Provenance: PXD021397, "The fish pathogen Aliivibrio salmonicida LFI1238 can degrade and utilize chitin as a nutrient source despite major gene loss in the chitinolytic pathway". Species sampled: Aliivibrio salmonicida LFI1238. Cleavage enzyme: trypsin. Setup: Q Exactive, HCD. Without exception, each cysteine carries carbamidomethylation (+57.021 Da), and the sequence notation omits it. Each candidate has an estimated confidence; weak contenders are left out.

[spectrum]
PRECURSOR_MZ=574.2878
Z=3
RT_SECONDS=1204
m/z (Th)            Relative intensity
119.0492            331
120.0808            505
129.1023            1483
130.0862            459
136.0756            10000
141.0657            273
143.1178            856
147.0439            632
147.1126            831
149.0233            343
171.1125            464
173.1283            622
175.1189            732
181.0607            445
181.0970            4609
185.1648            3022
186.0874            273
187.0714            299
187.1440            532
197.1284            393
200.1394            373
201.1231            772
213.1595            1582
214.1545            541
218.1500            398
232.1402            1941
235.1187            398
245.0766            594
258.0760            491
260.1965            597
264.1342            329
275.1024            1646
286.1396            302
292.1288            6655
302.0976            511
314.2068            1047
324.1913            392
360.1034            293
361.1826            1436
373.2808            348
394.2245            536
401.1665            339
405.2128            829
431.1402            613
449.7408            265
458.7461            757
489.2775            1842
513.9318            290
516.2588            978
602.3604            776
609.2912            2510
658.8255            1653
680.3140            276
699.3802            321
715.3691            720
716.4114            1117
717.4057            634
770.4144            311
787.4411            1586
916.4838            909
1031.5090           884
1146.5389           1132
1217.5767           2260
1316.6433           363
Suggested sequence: YQIVADDEANIKEGR
Confidence: very high, 99%
PTMs: none
Molecular formula: C73H117N21O27
Monoisotopic mass: 1719.8428 Da
Mass error: -0.7 ppm
Intensity explained: 81%
Bond coverage: 13 of 14
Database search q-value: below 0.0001
Protein's organism: Aliivibrio salmonicida
Residues the ladder does not order: Y1-Q2
What each peak is: 136.0756: imm(Y), 143.1178: int VA-CO, 171.1125: int VA, 175.1189: y1, 181.0970: y3(2+), 185.1648: int IV-CO, 186.0874: int AN, 187.0714: int AD, 213.1595: int IV, 232.1402: y2, 245.0766: int DE, 264.1342: a2, 275.1024: b2-NH3, 286.1396: int VAD, 292.1288: b2, 302.0976: int ADD, 360.1034: int DDE, 361.1826: y3, 394.2245: y7(2+), 401.1665: int VADD, 405.2128: b3, 431.1402: int ADDE, 449.7408: y8-H2O(2+), 458.7461: y8(2+), 489.2775: y4, 516.2588: y9(2+), 602.3604: y5, 609.2912: y11(2+), 658.8255: y12(2+), 699.3802: y6-NH3, 715.3691: y13(2+), 716.4114: y6, 770.4144: y7-NH3, 787.4411: y7, 916.4838: y8, 1031.5090: y9, 1146.5389: y10, 1217.5767: y11, 1316.6433: y12